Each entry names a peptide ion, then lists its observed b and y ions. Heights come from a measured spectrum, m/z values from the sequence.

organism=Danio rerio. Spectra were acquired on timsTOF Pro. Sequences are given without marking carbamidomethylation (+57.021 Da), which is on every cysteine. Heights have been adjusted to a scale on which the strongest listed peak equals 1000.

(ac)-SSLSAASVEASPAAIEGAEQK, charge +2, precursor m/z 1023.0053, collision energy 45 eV
	330.166 | 130 <b3>
	404.214 | 210 <y3>
	417.198 | 510 <b4>
	475.251 | 420 <y4>
	488.235 | 1000 <b5>
	532.273 | 610 <y5>
	559.272 | 1000 <b6>
	646.304 | 620 <b7>
	661.315 | 550 <y6>
	745.373 | 670 <b8>
	774.399 | 420 <y7>
	845.436 | 530 <y8>
	874.415 | 320 <b9>
	916.473 | 110 <y9>
	945.452 | 340 <b10>
	1013.526 | 530 <y10>
	1032.484 | 490 <b11>
	1100.558 | 580 <y11>
	1171.595 | 280 <y12>
	1300.638 | 260 <y13>
	1399.706 | 760 <y14>
	1486.738 | 110 <y15>

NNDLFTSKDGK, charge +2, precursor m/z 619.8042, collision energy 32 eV
	204.134 | 90 <y2>
	229.093 | 158 <b2>
	319.161 | 248 <y3>
	344.120 | 771 <b3>
	447.256 | 235 <y4>
	457.204 | 209 <b4>
	534.288 | 376 <y5>
	604.273 | 22 <b5>
	635.336 | 771 <y6>
	705.320 | 44 <b6>
	782.404 | 1000 <y7>
	792.352 | 29 <b7>
	895.488 | 215 <y8>
	1010.515 | 246 <y9>
	1035.474 | 24 <b9>
	1092.496 | 92 <b10>
	1124.558 | 59 <y10>

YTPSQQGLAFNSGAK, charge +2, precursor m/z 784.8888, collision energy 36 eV
	265.118 | 1000 <b2>
	362.203 | 433 <y4>
	476.246 | 687 <y5>
	577.262 | 567 <b5>
	623.315 | 448 <y6>
	694.352 | 657 <y7>
	705.320 | 492 <b6>
	807.436 | 433 <y8>
	864.457 | 836 <y9>
	875.426 | 672 <b8>
	992.516 | 851 <y10>
	1120.575 | 537 <y11>
	1207.607 | 373 <y12>
	1304.659 | 134 <y13>

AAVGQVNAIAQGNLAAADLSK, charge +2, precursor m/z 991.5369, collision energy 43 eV
	234.145 | 376 <y2>
	242.150 | 263 <b3>
	299.171 | 68 <b4>
	347.229 | 286 <y3>
	427.230 | 669 <b5>
	462.256 | 684 <y4>
	526.298 | 1000 <b6>
	533.293 | 256 <y5>
	604.330 | 639 <y6>
	640.341 | 376 <b7>
	675.367 | 556 <y7>
	711.378 | 496 <b8>
	788.451 | 158 <y8>
	824.462 | 481 <b9>
	895.500 | 323 <b10>
	902.494 | 233 <y9>
	959.516 | 248 <y10>
	1023.558 | 241 <b11>
	1080.580 | 83 <b12>
	1087.574 | 451 <y11>
	1158.611 | 609 <y12>
	1271.695 | 83 <y13>
	1307.707 | 241 <b14>
	1378.744 | 271 <b15>
	1456.775 | 428 <y15>
	1520.818 | 75 <b17>
	1555.844 | 68 <y16>